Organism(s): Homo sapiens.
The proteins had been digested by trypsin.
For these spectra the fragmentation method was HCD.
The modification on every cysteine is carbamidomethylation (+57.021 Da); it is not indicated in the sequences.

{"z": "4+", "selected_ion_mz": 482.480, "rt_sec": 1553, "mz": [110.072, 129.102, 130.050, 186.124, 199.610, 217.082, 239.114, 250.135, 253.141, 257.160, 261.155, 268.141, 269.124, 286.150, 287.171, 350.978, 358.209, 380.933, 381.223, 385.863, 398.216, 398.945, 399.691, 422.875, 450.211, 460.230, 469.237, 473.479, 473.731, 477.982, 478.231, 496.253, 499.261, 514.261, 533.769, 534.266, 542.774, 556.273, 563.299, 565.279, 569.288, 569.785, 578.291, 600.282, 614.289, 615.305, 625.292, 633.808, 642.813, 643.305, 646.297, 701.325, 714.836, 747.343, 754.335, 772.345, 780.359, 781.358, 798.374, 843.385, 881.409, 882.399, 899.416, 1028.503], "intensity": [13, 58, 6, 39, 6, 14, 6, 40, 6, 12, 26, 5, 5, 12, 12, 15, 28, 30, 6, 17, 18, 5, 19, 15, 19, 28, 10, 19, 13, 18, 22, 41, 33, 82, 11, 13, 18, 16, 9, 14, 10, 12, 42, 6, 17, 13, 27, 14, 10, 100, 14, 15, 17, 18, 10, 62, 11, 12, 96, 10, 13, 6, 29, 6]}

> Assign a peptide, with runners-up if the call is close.
ERLDEEAGKTPSDTHNK
Reliability: probable, 90%
Next best: -

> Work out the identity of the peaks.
[(261.155, "y2"), (398.216, "y3"), (199.610, "y3²⁺"), (499.261, "y4"), (250.135, "y4²⁺"), (614.289, "y5"), (701.325, "y6"), (798.374, "y7"), (399.691, "y7²⁺"), (899.416, "y8"), (450.211, "y8²⁺"), (542.774, "y10²⁺"), (578.291, "y11²⁺"), (385.863, "y11³⁺"), (642.813, "y12²⁺"), (286.150, "b2"), (514.261, "b4"), (643.305, "b5"), (772.345, "b6"), (843.385, "b7"), (1028.503, "b9"), (565.279, "b10²⁺"), (714.836, "b13²⁺"), (129.102, "y1-H2O"), (780.359, "y7-H2O"), (881.409, "y8-H2O"), (533.769, "y10-H2O²⁺"), (569.288, "y11-H2O²⁺"), (569.785, "y11-NH3²⁺"), (633.808, "y12-H2O²⁺"), (268.141, "b2-H2O"), (269.124, "b2-NH3"), (381.223, "b3-H2O"), (496.253, "b4-H2O"), (625.292, "b5-H2O"), (754.335, "b6-H2O"), (882.399, "b8-H2O"), (556.273, "b10-H2O²⁺"), (477.982, "precursor-H2O⁴⁺"), (478.231, "precursor-NH3⁴⁺"), (186.124, "GK internal"), (217.082, "DT internal"), (239.114, "TH internal"), (257.160, "AGK internal"), (287.171, "GKT internal"), (358.209, "AGKT internal"), (110.072, "imm. H"), (534.266, "y10-H2O²⁺+i")]

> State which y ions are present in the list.
y2, y3, y4, y5, y6, y7, y8, y10, y11 and y12.

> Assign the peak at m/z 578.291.
m/z 578.291 is due to y11²⁺, that is, the last 11 residues (AGKTPSDTHNK), charge 2+.

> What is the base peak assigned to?
The peak at m/z 643.305 comes from b5, that is, the first 5 residues (ERLDE), charge 1+.